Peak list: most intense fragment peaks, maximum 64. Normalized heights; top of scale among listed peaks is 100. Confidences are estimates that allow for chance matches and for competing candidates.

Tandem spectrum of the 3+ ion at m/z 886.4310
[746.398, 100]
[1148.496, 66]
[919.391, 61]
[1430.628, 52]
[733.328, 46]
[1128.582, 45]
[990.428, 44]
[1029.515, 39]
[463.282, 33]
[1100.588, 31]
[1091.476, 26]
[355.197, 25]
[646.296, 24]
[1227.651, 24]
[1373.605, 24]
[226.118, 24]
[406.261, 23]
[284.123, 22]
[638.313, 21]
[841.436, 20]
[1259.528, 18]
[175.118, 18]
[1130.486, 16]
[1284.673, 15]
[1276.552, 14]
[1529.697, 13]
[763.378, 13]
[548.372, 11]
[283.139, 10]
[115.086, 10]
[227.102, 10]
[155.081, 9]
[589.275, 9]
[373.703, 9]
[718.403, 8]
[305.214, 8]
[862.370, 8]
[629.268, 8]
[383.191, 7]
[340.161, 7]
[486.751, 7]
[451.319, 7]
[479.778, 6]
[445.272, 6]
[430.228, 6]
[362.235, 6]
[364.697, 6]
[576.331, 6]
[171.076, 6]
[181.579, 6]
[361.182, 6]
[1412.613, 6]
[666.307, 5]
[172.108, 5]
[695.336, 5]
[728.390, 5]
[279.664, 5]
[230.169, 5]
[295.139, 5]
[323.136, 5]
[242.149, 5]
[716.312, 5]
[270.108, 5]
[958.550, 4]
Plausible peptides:
  [TMTpro]-TGP[Oxidation]P[Oxidation]GP[Oxidation]P[Oxidation]GVVGPQGTAGESGPMGER 75%
  another sequence or form 25%
Annotation:
ion	m/z
b5	746.398
y12	1148.496
y9	919.391
y15	1430.628
y7	733.328
b9	1128.582
y10	990.428
b8	1029.515
b2	463.282
a9	1100.588
y11	1091.476
y6	646.296
b10	1227.651
y14	1373.605
int PQ	226.118
b1	406.261
int GP[Oxidation]P[Oxidation]	284.123
b6-H2O	841.436
y13-NH3	1259.528
y1	175.118
y12-H2O	1130.486
b11	1284.673
y13	1276.552
y16	1529.697
int GPQ	283.139
int P[Oxidation]P[Oxidation]	227.102
int GP	155.081
y5	589.275
a5	718.403
tag ion	305.214
y8	862.370
y6-NH3	629.268
int P[Oxidation]P[Oxidation]GV	383.191
int GPQG	340.161
b2-H2O	445.272
b3	576.331
int GP[Oxidation]	171.076
y3	361.182
y15-H2O	1412.613
b5-H2O	728.390
y5++	295.139

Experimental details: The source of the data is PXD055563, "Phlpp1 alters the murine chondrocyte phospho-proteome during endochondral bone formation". The origin of the sample is Mus musculus. Conditions of this sample: material: chondrocytes; extract: total protein (unenriched); fraction: 03. Cleaved with trypsin. Analysis was carried out on Orbitrap Fusion Lumos.